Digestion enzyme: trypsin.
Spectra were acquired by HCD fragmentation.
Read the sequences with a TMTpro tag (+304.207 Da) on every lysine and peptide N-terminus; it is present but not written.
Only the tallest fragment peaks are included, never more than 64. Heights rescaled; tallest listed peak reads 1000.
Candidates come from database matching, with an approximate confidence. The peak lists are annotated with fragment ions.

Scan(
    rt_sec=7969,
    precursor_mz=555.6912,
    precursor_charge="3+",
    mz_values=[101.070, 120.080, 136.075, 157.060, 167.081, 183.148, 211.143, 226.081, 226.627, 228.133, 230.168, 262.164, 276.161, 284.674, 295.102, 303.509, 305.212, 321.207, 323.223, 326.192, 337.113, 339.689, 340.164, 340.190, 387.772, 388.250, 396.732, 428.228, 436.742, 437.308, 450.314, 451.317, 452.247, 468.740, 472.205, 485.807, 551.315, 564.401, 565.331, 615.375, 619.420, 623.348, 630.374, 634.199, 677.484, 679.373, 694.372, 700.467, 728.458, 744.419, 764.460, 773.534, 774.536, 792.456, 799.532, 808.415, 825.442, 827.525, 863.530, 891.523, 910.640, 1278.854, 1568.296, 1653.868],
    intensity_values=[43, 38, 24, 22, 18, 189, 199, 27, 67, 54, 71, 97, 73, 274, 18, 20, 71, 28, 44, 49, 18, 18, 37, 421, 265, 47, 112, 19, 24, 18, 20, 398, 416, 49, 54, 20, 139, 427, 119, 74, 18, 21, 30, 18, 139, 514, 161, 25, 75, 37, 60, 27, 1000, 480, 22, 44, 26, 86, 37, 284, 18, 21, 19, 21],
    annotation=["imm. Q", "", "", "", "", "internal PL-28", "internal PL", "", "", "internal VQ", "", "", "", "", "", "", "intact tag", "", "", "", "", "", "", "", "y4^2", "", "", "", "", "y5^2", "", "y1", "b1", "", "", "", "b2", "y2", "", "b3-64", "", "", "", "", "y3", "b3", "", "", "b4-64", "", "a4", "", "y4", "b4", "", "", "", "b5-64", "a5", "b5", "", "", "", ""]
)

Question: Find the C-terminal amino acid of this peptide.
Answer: Lysine (K)

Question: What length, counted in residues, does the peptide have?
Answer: It contains 9 residues.

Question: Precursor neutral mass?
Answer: By the relation M = (m/z − 1.00728) × 3, M is 1664.052 Da.

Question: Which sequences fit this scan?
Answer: M[+15.9949]VQLVPLLK, high, 99%